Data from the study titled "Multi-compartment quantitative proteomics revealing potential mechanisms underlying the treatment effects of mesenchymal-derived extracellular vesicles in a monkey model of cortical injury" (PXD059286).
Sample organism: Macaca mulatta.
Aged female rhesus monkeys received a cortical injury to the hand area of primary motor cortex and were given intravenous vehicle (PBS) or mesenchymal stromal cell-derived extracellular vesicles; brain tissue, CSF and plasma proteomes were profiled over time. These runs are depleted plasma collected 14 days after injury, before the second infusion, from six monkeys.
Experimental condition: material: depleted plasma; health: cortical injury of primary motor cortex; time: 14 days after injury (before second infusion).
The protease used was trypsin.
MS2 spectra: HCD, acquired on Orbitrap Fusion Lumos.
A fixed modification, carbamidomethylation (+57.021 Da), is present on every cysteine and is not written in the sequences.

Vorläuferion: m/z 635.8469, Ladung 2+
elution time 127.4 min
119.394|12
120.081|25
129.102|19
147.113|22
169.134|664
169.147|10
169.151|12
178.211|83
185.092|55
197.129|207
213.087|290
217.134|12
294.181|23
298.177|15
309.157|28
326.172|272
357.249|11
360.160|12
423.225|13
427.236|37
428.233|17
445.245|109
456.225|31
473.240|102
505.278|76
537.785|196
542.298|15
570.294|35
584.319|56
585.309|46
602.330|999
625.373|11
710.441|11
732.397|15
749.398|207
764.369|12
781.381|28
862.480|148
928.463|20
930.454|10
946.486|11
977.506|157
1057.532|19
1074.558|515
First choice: PVPDLFPPNFK [99%]
Chemical formula: C63H91N13O15 | Theoretical neutral mass: 1269.6758 Da | Mass error: +2.7 ppm | Bonds covered: 8 of 10 | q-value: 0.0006 | Precursor neutral mass: 1269.679 Da | Termini: one end was not made by the enzyme
Peak annotations: 120.081 imm F | 129.102 y1-H2O | 147.113 y1 | 169.134 a2 | 185.092 PD-CO internal | 197.129 b2 | 213.087 PD internal | 294.181 b3 | 309.157 PPN internal | 326.172 PDL internal | 456.225 FPPN internal | 473.240 PDLF internal | 505.278 y4 | 537.785 y9++ | 570.294 PDLFP internal | 585.309 y5-NH3 | 602.330 y5 | 749.398 y6 | 862.480 y7 | 977.506 b9 | 1057.532 y9-NH3 | 1074.558 y9